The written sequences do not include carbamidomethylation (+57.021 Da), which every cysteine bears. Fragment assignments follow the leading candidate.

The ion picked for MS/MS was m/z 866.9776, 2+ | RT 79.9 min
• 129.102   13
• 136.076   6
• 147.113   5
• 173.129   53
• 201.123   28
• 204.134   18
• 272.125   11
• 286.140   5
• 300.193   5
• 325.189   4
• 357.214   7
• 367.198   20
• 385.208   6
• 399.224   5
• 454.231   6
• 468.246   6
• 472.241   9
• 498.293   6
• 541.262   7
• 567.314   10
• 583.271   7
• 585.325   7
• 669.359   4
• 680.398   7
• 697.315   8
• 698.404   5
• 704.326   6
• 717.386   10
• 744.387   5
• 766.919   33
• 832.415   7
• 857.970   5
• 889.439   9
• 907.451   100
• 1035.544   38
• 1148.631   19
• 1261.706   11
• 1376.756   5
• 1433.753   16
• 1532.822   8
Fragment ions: 147.113: y1 +K | 204.134: y2 +G | 367.198: y3 +Y | 583.271: y5 +SE | 697.315: y6 +N | 907.451: y8 +PL | 454.231: y8++ | 1035.544: y9 +K | 1148.631: y10 +L | 1261.706: y11 +L | 1376.756: y12 +D | 1433.753: y13 +G | 717.386: y13++ | 1532.822: y14 +V | 766.919: y14++ | 201.123: b2 +TV | 300.193: b3 +V | 357.214: b4 +G | 472.241: b5 +D | 585.325: b6 +L | 698.404: b7 +L | 129.102: y1-H2O | 889.439: y8-H2O | 567.314: b6-H2O | 680.398: b7-H2O | 173.129: a2 | 857.970: parent-H2O++ | 272.125: internal VGD | 286.140: internal GDL | 325.189: internal PLN | 385.208: internal VGDL | 399.224: internal GDLL | 541.262: internal PLNSE | 704.326: internal PLNSEY | 136.076: imm Y
Candidates: {"TVVGDLLKPLNSEYGK": "confident"}
Modifications: none
Elemental formula: C78H129N19O25
Monoisotopic mass: 1731.9407 Da
Precursor error: -0.0 ppm
Bonds covered: 12 of 15
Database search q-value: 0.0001
Species: Pisum sativum
Residues whose order the peaks leave open: T1-V2, P9-L10, S12-E13

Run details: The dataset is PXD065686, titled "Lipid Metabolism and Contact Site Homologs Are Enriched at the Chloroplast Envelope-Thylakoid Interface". Sample source (organism): Lathyrus oleraceus. Conditions of this sample: material: chloroplast membrane fraction; extract: sucrose gradient membrane fraction, in-gel tryptic digest. The digestion used trypsin. Tandem mass spectra were obtained on Orbitrap Eclipse.